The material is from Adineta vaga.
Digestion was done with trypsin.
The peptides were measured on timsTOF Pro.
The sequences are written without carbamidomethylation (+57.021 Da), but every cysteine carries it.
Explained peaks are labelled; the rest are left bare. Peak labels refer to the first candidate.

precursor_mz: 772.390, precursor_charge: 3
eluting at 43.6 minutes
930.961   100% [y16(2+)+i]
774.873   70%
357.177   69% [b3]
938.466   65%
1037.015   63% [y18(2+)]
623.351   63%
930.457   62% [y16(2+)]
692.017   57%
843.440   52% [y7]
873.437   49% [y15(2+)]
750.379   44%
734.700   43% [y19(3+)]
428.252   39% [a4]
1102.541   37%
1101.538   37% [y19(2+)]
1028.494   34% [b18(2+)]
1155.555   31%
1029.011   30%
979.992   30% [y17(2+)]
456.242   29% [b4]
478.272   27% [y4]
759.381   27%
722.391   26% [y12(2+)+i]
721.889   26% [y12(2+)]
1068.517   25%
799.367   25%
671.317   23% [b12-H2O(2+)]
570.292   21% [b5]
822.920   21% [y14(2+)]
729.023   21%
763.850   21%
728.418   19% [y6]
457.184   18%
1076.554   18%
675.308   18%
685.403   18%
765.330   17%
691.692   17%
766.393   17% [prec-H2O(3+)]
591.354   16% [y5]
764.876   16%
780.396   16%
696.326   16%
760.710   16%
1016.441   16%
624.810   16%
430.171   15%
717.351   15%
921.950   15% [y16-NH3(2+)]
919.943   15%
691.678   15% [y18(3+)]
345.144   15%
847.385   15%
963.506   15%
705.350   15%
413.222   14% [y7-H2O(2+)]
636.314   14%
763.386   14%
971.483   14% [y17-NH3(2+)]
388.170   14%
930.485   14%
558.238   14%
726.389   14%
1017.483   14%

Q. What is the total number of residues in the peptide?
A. Its length is 20 residues.

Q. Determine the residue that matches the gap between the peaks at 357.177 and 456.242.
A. For a gap of 99.065, the match is valine (V), with residue mass 99.068.

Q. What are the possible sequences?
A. LENVNTSDKETQIDHISMLK [firm, 99%]